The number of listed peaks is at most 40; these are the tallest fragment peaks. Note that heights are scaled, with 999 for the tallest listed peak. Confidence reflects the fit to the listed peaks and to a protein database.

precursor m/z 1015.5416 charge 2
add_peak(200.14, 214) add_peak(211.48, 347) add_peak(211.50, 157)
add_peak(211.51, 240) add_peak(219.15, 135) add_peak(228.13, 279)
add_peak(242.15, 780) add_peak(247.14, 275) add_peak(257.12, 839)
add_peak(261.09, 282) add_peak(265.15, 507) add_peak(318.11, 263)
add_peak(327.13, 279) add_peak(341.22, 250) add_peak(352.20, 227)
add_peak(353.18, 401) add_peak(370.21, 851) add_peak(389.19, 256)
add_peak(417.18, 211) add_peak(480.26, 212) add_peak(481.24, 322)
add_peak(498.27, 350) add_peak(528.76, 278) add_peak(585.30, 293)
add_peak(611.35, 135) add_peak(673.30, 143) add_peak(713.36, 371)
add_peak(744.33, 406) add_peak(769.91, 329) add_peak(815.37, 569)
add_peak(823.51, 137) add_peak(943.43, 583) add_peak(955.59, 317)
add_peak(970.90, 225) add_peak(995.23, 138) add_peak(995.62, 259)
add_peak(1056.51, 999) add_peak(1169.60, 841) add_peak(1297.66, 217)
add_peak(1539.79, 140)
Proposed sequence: MEGVQQAAQLIQQLQVFV
Certainty: 0.99
Mods: none
Precursor mass error: +1.0 ppm
Backbone bonds with an ion: 11 of 17
Protein: Thioredoxin-like protein slr0233 (slr0233, P52232)
Residues: 88-105
Protein's organism: Synechocystis sp.
Stretches of unproven order: M1-E2, Q13-V16, F17-V18
Peaks accounted for: 247.14 y2-H2O, 261.09 b2, 265.15 y2, 318.11 b3, 341.22 int(LQV), 370.21 int(IQQ), 389.19 a4, 417.18 b4, 498.27 int(QQLQ), 673.30 b6, 744.33 b7, 815.37 b8, 943.43 b9, 1056.51 b10, 1169.60 b11, 1297.66 b12

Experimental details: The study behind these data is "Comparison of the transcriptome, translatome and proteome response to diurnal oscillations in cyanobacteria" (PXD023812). This sample is of Synechocystis sp. PCC 6803 substr. GT-I origin. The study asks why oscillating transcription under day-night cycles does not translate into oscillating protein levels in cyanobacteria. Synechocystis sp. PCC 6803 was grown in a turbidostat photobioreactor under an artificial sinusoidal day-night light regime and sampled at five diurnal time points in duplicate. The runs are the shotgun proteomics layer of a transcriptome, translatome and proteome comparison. Proteins were subjected to digestion with trypsin. Recorded with HCD fragmentation (instrument: Q Exactive HF).